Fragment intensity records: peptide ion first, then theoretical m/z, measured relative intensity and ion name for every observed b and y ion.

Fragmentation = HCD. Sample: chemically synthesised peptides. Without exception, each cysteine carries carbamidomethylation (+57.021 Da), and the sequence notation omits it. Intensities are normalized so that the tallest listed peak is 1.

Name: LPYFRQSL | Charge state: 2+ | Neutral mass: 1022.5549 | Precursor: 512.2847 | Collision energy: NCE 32
m/z | intensité | attribution
--- | --- | ---
132.102 | 0.10 | y1
211.144 | 0.10 | b2
219.134 | 0.02 | y2
446.737 | 0.03 | b7^2+
455.743 | 0.91 | y7^2+
503.294 | 0.09 | y4
650.362 | 0.60 | y5
813.425 | 1.00 | y6
892.468 | 0.04 | b7
910.478 | 0.61 | y7
END

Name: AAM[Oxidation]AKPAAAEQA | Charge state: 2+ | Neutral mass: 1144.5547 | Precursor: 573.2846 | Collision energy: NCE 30
m/z | intensité | attribution
--- | --- | ---
143.081 | 0.22 | b2
218.114 | 0.71 | y2
290.117 | 0.37 | b3
361.154 | 0.40 | b4
364.692 | 0.11 | b8^2+
400.210 | 0.27 | b9^2+
418.193 | 0.04 | y4
464.731 | 0.52 | b10^2+
489.249 | 0.14 | b5
528.761 | 0.06 | b11^2+
586.302 | 0.10 | b6
657.320 | 0.45 | y7
728.376 | 0.48 | b8
785.415 | 0.10 | y8
799.413 | 1.00 | b9
856.452 | 0.16 | y9
928.456 | 0.94 | b10
END

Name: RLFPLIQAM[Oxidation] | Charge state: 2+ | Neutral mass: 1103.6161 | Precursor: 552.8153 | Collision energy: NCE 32
m/z | intensité | attribution
--- | --- | ---
166.053 | 1.00 | y1
237.090 | 0.65 | y2
257.660 | 0.05 | b4^2+
270.192 | 0.03 | b2
314.202 | 0.02 | b5^2+
365.149 | 0.10 | y3
370.745 | 0.05 | b6^2+
417.261 | 0.36 | b3
470.292 | 0.04 | b8^2+
478.233 | 0.02 | y4
514.314 | 0.02 | b4
627.398 | 0.79 | b5
688.370 | 0.06 | y6
740.482 | 0.79 | b6
868.540 | 0.72 | b7
939.577 | 0.30 | b8
END

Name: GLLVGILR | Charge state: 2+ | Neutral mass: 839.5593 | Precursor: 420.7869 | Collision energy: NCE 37
m/z | intensité | attribution
--- | --- | ---
171.113 | 0.27 | b2
175.119 | 0.31 | y1
284.197 | 0.17 | b3
288.203 | 0.06 | y2
383.265 | 0.03 | b4
401.287 | 0.05 | y3
458.309 | 1.00 | y4
557.377 | 0.80 | y5
670.461 | 0.39 | y6
END

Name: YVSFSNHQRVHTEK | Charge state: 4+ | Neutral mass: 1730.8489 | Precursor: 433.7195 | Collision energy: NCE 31
m/z | intensité | attribution
--- | --- | ---
147.113 | 0.18 | y1
263.139 | 0.10 | b2
276.155 | 0.05 | y2
345.521 | 0.02 | y8^3+
377.203 | 0.11 | y3
383.535 | 0.01 | y9^3+
385.219 | 0.02 | y6^2+
406.872 | 0.03 | b10^3+
412.546 | 0.08 | y10^3+
449.249 | 0.07 | y7^2+
461.569 | 0.16 | y11^3+
490.580 | 0.28 | y12^3+
514.262 | 0.05 | y4
517.778 | 0.16 | y8^2+
523.602 | 0.02 | y13^3+
574.800 | 0.16 | y9^2+
609.804 | 0.34 | b10^2+
613.330 | 0.02 | y5
618.316 | 1.00 | y10^2+
691.850 | 0.32 | y11^2+
735.366 | 0.37 | y12^2+
769.432 | 0.03 | y6
897.490 | 0.04 | y7
1034.549 | 0.01 | y8
END

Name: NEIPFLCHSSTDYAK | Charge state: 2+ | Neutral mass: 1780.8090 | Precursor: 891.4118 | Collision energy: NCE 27
m/z | intensité | attribution
--- | --- | ---
147.113 | 0.05 | y1
218.150 | 0.04 | y2
244.093 | 0.67 | b2
357.177 | 0.40 | b3
381.213 | 0.08 | y3
591.266 | 0.01 | y10^2+
664.801 | 0.02 | y11^2+
684.320 | 0.02 | y6
713.327 | 1.00 | y12^2+
714.382 | 0.01 | b6
769.869 | 0.23 | y13^2+
771.352 | 0.06 | y7
834.390 | 0.01 | y14^2+
874.413 | 0.04 | b7
908.411 | 0.08 | y8
1011.472 | 0.02 | b8
1068.442 | 0.16 | y9
1181.526 | 0.07 | y10
1328.594 | 0.03 | y11
1401.610 | 0.04 | b12
1425.647 | 0.64 | y12
END